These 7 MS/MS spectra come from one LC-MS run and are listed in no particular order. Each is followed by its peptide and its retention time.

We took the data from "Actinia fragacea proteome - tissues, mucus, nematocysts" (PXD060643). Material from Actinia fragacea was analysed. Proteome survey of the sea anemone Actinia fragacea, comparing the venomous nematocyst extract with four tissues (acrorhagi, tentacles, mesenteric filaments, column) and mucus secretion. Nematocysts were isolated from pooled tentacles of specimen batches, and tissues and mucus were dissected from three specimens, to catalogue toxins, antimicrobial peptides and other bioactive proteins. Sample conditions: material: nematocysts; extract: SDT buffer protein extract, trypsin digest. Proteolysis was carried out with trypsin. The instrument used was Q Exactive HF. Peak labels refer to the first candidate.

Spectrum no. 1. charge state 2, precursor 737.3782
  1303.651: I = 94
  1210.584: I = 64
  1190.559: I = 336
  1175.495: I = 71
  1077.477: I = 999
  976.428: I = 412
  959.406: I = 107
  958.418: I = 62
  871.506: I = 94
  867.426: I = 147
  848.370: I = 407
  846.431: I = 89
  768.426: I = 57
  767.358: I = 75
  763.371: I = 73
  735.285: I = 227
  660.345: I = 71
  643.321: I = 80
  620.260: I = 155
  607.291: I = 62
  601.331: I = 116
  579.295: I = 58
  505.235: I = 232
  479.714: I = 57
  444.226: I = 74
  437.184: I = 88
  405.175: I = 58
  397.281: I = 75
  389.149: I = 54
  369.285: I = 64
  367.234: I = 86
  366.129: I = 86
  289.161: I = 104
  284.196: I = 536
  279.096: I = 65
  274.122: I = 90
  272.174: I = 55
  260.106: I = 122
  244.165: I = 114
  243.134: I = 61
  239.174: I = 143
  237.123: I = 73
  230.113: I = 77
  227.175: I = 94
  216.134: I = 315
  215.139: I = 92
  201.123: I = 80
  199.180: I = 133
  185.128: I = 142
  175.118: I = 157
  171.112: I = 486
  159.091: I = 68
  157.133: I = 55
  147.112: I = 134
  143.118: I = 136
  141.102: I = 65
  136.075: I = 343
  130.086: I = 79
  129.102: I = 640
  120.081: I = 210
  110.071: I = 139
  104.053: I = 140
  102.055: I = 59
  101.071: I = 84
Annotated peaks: [(175.118, "y1 +R"), (289.161, "y2 +N"), (505.235, "y4 +SE"), (620.260, "y5 +D"), (735.285, "y6 +D"), (848.370, "y7 +L"), (976.428, "y8 +Q"), (1077.477, "y9 +T"), (1190.559, "y10 +L"), (1303.651, "y11 +L"), (171.112, "b2 +VA"), (284.196, "b3 +L"), (397.281, "b4 +L"), (958.418, "y8-H2O"), (959.406, "y8-NH3"), (479.714, "y8-H2O++"), (643.321, "y11-H2O++"), (143.118, "a2"), (369.285, "a4"), (157.133, "internal AL-CO"), (185.128, "internal AL"), (199.180, "internal LL-CO"), (215.139, "internal LT"), (227.175, "internal LL"), (230.113, "internal TQ"), (101.071, "immonium Q"), (102.055, "immonium E")]
Best candidate: VALLTQLDDSENR, probability 0.99
Elution time: 50.8 minutes

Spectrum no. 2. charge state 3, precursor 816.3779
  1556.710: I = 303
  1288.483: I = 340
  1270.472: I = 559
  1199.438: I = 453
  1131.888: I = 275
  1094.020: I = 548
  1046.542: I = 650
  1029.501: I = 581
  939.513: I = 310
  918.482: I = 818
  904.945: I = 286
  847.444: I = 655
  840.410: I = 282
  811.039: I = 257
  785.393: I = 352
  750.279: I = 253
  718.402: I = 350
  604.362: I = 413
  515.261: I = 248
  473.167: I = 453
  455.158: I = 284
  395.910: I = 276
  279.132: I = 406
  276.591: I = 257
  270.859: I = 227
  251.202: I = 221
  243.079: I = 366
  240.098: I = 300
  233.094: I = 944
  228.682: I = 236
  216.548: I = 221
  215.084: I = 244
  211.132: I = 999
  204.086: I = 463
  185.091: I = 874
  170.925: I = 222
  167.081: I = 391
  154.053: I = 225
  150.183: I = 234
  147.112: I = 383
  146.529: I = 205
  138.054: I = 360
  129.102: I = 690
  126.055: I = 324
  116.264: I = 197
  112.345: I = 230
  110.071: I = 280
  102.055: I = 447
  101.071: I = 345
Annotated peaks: [(147.112, "y1 +K"), (604.362, "y5"), (718.402, "y6 +N"), (847.444, "y7 +E"), (918.482, "y8 +A"), (1046.542, "y9 +Q"), (785.393, "y14++"), (1029.501, "y18++"), (1094.020, "y19++ +E"), (750.279, "b6"), (1288.483, "b11"), (129.102, "y1-H2O"), (515.261, "y9-NH3++"), (840.410, "y15-H2O++"), (904.945, "y16-NH3++"), (243.079, "b2-H2O"), (473.167, "b4-H2O"), (1199.438, "b10-H2O"), (1270.472, "b11-H2O"), (102.055, "a1"), (233.094, "a2"), (101.071, "immonium Q"), (110.071, "immonium H")]
Best candidate: EMETMQQHSDALQAENSKLEK, probability 0.99
Elution time: 29.2 minutes

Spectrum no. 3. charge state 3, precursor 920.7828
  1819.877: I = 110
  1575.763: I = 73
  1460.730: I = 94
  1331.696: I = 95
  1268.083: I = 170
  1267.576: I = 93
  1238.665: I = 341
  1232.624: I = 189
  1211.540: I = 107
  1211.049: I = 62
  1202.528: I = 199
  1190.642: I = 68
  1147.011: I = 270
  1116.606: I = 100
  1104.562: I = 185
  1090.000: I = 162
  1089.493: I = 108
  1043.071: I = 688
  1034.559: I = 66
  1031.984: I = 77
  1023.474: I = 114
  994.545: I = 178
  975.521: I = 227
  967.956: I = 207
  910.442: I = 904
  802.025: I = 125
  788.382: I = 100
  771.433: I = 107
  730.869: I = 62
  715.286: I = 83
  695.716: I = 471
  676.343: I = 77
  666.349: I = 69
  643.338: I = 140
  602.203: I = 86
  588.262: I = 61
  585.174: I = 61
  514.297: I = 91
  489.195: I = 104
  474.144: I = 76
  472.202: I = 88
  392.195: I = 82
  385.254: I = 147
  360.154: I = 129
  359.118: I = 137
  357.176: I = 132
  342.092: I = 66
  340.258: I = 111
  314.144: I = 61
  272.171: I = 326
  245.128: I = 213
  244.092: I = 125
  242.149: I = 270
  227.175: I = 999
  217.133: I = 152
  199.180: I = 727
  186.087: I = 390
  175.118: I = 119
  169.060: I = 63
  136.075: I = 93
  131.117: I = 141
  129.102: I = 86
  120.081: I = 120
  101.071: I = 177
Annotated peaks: [(175.118, "y1 +R"), (272.171, "y2 +P"), (385.254, "y3 +I"), (514.297, "y4 +E"), (643.338, "y5 +E"), (771.433, "y6 +K"), (975.521, "y8 +GF"), (1104.562, "y9 +E"), (1232.624, "y10 +Q"), (1331.696, "y11 +V"), (666.349, "y11++"), (1460.730, "y12 +E"), (730.869, "y12++"), (1575.763, "y13 +D"), (788.382, "y13++"), (1819.877, "y15 +PF"), (910.442, "y15++"), (967.956, "y16++ +D"), (1031.984, "y17++ +Q"), (1089.493, "y18++ +D"), (1147.011, "y19++ +D"), (1211.049, "y20++ +Q"), (1267.576, "y21++ +L"), (227.175, "b2 +IL"), (340.258, "b3 +L"), (1023.474, "y17-NH3++"), (1202.528, "y20-NH3++"), (199.180, "a2"), (217.133, "internal PF-CO"), (242.149, "internal LQ"), (244.092, "internal QD"), (245.128, "internal PF"), (357.176, "internal LQD"), (359.118, "internal QDD"), (360.154, "internal DPF"), (472.202, "internal LQDD"), (474.144, "internal DDQD"), (489.195, "internal PFDE"), (588.262, "internal PFDEV"), (101.071, "immonium Q"), (120.081, "immonium F"), (1090.000, "y18++ isotope"), (1211.540, "y20++ isotope"), (1268.083, "y21++ isotope")]
Best candidate: ILLQDDQDPFDEVQEGFKEEIPR, probability 0.99
Elution time: 74.3 minutes

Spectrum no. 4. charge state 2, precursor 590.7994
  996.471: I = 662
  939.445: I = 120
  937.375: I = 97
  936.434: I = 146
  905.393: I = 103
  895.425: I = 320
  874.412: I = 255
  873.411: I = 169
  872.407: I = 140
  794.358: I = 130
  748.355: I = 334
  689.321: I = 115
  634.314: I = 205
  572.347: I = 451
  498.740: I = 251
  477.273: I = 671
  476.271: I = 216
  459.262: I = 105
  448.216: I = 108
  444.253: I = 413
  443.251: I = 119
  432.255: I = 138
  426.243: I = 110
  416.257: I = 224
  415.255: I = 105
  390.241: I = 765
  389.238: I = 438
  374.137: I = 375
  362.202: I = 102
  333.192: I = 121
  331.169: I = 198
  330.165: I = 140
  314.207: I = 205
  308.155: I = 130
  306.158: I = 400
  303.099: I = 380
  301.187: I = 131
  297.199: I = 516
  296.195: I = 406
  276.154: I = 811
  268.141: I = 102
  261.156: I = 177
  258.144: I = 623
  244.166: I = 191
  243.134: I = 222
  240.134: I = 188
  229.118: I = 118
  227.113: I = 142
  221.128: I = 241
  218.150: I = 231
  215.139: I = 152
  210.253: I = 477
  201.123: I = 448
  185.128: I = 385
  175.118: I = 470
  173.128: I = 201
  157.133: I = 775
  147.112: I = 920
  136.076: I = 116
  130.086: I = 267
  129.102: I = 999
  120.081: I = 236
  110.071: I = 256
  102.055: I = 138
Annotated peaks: [(147.112, "y1 +K"), (276.154, "y2 +E"), (432.255, "y3 +R"), (748.355, "y6 +NSD"), (895.425, "y7 +F"), (448.216, "y7++"), (996.471, "y8 +T"), (498.740, "y8++"), (185.128, "b2 +AI"), (634.314, "b6"), (129.102, "y1-H2O"), (130.086, "y1-NH3"), (258.144, "y2-H2O"), (157.133, "a2"), (102.055, "immonium E"), (120.081, "immonium F")]
Best candidate: AITFNSDREK, probability 0.99
Elution time: 15.7 minutes

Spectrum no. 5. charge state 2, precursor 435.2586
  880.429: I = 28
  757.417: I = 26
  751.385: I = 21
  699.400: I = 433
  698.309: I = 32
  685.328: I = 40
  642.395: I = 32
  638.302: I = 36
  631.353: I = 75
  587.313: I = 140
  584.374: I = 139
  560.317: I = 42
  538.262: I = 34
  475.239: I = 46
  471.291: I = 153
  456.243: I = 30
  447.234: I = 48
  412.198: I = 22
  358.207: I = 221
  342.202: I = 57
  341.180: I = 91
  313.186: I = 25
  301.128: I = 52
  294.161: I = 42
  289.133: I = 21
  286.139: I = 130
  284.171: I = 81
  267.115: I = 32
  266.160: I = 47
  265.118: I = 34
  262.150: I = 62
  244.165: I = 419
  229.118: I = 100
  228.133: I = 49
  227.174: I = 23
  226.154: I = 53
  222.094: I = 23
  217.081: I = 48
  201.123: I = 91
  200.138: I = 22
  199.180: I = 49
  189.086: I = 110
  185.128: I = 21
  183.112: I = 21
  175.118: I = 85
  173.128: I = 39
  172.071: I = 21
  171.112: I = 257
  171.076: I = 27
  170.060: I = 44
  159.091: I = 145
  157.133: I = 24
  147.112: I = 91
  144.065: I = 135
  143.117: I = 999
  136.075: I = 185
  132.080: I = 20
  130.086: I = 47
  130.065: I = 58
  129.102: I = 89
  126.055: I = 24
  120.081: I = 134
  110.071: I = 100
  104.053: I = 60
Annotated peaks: [(147.112, "y1 +K"), (244.165, "y2 +P"), (358.207, "y3 +N"), (471.291, "y4 +I"), (584.374, "y5 +L"), (699.400, "y6 +D"), (171.112, "b2 +GL"), (286.139, "b3 +D"), (129.102, "y1-H2O"), (130.086, "y1-NH3"), (226.154, "y2-H2O"), (341.180, "y3-NH3"), (143.117, "a2"), (199.180, "internal LI-CO"), (200.138, "internal IN-CO"), (201.123, "internal LD-CO"), (227.174, "internal LI"), (228.133, "internal IN"), (229.118, "internal LD"), (342.202, "internal LDL"), (456.243, "internal DLIN")]
Best candidate: GLDLINPK, probability 0.99
Elution time: 39.2 minutes

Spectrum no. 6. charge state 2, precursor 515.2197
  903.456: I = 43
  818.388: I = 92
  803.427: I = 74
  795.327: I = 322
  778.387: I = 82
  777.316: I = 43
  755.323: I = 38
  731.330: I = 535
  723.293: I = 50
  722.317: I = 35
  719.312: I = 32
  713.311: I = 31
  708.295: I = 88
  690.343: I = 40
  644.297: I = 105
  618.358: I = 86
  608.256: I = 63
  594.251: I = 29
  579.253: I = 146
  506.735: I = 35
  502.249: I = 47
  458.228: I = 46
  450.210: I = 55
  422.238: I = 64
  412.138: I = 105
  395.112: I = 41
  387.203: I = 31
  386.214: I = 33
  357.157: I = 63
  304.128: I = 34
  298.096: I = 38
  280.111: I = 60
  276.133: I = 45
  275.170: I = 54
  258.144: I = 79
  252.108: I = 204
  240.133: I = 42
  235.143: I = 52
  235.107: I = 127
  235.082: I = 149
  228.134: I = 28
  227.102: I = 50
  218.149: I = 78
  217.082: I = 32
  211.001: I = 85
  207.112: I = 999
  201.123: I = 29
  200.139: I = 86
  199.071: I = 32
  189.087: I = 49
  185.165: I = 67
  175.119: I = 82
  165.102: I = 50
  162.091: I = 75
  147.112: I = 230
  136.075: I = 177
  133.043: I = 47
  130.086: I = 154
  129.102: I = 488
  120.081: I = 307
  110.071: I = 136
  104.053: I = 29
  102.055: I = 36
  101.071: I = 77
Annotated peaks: [(175.119, "y1 +R"), (450.210, "y3 +QM[Oxidation]"), (579.253, "y4 +E"), (795.327, "y6 +SE"), (235.107, "b2 +SF"), (386.214, "y3-CH4SO"), (644.297, "y5-CH4SO"), (731.330, "y6-CH4SO"), (777.316, "y6-H2O"), (304.128, "b3-H2O"), (207.112, "a2"), (101.071, "immonium Q"), (102.055, "immonium E"), (104.053, "immonium M"), (120.081, "immonium F")]
Best candidate: SFSEEQM[Oxidation]R, probability 0.99
Another precursor seems to contribute: NHC[Carbamidomethyl]PVFQK [z=2] - y1 147.112, b2 252.108, y2 275.170, b3 412.138, y3 422.238, b5 608.256, y5 618.358, b6 755.323, y6 778.387
Elution time: 12.5 minutes

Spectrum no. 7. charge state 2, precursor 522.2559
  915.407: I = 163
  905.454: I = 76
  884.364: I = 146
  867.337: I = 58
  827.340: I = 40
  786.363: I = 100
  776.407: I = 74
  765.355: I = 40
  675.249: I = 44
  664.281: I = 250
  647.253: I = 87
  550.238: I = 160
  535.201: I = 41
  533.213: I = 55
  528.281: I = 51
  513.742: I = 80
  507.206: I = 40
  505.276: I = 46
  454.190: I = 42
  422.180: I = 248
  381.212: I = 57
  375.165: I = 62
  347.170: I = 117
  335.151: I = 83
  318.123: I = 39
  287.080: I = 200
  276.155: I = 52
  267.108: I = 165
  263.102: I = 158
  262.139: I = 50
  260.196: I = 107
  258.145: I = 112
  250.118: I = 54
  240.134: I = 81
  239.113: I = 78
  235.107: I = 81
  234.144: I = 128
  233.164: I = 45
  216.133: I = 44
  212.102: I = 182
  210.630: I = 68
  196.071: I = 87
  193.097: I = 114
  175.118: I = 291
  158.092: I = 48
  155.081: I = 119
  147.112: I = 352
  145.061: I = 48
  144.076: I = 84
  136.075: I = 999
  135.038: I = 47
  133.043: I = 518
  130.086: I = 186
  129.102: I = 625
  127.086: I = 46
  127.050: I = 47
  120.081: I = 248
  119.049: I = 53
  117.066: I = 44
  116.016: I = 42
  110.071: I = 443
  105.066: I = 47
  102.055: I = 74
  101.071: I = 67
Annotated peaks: [(147.112, "y1 +K"), (234.144, "y2 +S"), (381.212, "y3 +F"), (528.281, "y4 +F"), (786.363, "y6 +EE"), (915.407, "y7 +E"), (258.145, "b2 +KE"), (129.102, "y1-H2O"), (130.086, "y1-NH3"), (216.133, "y2-H2O"), (240.134, "b2-H2O"), (513.742, "parent-NH3++"), (102.055, "immonium E"), (120.081, "immonium F")]
Best candidate: KEEEFFSK, probability 0.99
Elution time: 19.1 minutes